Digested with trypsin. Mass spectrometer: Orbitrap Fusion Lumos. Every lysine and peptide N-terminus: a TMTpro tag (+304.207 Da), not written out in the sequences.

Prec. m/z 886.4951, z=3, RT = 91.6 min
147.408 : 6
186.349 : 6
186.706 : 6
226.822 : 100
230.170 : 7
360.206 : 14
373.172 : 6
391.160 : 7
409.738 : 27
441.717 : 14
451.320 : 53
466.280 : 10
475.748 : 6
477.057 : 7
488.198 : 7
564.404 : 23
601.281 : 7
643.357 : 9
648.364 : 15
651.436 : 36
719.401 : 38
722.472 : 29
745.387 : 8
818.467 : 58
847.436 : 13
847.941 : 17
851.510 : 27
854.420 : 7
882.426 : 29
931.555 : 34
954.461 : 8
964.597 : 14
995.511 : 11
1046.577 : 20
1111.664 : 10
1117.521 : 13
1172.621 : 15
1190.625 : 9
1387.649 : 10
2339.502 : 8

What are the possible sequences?
1. NTQAVLDGSLDQFIEASLK [0.99]

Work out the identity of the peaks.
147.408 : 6 [?]
186.349 : 6 [?]
186.706 : 6 [?]
226.822 : 100 [?]
230.170 : 7 [?]
360.206 : 14 [?]
373.172 : 6 [internal LDGS]
391.160 : 7 [internal DQF]
409.738 : 27 [?]
441.717 : 14 [?]
451.320 : 53 [y1]
466.280 : 10 [?]
475.748 : 6 [?]
477.057 : 7 [?]
488.198 : 7 [?]
564.404 : 23 [y2]
601.281 : 7 [?]
643.357 : 9 [?]
648.364 : 15 [b3]
651.436 : 36 [y3]
719.401 : 38 [b4]
722.472 : 29 [y4]
745.387 : 8 [?]
818.467 : 58 [b5]
847.436 : 13 [?]
847.941 : 17 [?]
851.510 : 27 [y5]
854.420 : 7 [?]
882.426 : 29 [?]
931.555 : 34 [b6]
954.461 : 8 [?]
964.597 : 14 [y6]
995.511 : 11 [?]
1046.577 : 20 [b7]
1111.664 : 10 [y7]
1117.521 : 13 [?]
1172.621 : 15 [b9-H2O]
1190.625 : 9 [b9]
1387.649 : 10 [?]
2339.502 : 8 [?]

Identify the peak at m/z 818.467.
The annotation at m/z 818.467 is b5, which stands for the first 5 residues (NTQAV), charge 1+.

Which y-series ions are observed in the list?
y1, y2, y3, y4, y5, y6 and y7.